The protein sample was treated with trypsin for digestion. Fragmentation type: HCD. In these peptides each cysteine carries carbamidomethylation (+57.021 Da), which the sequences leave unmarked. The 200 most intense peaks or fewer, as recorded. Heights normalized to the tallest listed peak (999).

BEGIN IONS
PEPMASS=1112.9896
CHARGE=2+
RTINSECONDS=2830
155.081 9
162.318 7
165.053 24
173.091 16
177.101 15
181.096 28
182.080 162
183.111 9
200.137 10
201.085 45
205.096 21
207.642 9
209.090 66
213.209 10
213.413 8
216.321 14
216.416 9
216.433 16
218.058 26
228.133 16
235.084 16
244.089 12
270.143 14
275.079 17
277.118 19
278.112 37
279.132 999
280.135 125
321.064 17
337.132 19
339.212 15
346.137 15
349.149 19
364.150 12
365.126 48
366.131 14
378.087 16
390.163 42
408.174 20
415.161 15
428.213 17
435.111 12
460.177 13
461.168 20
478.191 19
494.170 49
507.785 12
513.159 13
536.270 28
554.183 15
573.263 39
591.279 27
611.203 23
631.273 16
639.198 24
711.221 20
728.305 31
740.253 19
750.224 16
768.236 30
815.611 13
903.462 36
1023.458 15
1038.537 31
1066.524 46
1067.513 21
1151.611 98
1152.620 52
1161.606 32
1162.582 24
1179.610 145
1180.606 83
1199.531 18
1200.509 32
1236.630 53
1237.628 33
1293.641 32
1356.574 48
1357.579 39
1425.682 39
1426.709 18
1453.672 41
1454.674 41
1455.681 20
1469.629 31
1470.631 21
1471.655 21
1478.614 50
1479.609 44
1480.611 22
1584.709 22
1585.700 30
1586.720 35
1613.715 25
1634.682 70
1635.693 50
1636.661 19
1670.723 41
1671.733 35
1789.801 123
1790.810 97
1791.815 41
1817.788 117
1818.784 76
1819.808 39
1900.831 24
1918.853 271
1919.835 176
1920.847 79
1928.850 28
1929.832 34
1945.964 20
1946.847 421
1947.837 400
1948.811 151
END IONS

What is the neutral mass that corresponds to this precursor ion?
The value is 2223.965 Da, the product of (m/z − 1.00728) and 2.

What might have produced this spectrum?
1) EAYNLGVRYIGGCCGFEPY: 99%

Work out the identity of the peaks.
173.091 [a2+], 177.101 [int GF-CO], 182.080 [y1+], 200.137 [int NL-CO], 201.085 [b2+], 205.096 [int GF], 218.058 [int GC], 228.133 [int NL], 275.079 [int GGC], 277.118 [int FE], 278.112 [int YN], 279.132 [y2+], 280.135 [y2+ M+1], 321.064 [int CC], 346.137 [b3-H2O+], 349.149 [int AYN], 364.150 [b3+], 365.126 [int CGF], 366.131 [int CGF M+1], 378.087 [int GCC], 390.163 [y3-H2O+], 408.174 [y3+], 435.111 [int GGCC], 460.177 [b4-H2O+], 461.168 [b4-NH3+], 478.191 [b4+], 494.170 [int CGFE], 573.263 [b5-H2O+], 591.279 [b5+], 631.273 [b6-NH3+], 903.462 [b8+], 1066.524 [b9+], 1151.611 [a10+], 1152.620 [a10+ M+1], 1161.606 [b10-H2O+], 1162.582 [b10-NH3+], 1179.610 [b10+], 1180.606 [b10+ M+1], 1236.630 [b11+], 1237.628 [b11+ M+1], 1293.641 [b12+], 1425.682 [a13+], 1453.672 [b13+], 1454.674 [b13+ M+1], 1455.681 [b13+ M+2], 1478.614 [y12+], 1479.609 [y12+ M+1], 1480.611 [y12+ M+2], 1613.715 [b14+], 1634.682 [y14+], 1635.693 [y14+ M+1], 1670.723 [b15+], 1671.733 [b15+ M+1], 1789.801 [a16+], 1790.810 [a16+ M+1], 1791.815 [a16+ M+2], 1817.788 [b16+], 1818.784 [b16+ M+1], 1918.853 [a17+], 1928.850 [b17-H2O+], 1946.847 [b17+], 1947.837 [b17+ M+1]

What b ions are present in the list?
b2, b3, b4, b5, b8, b9, b10, b11, b12, b13, b14, b15, b16 and b17.

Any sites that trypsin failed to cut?
The number of missed sites is 1: after R8.

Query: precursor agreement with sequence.
Computed m/z 1112.9932, giving -3.2 ppm error.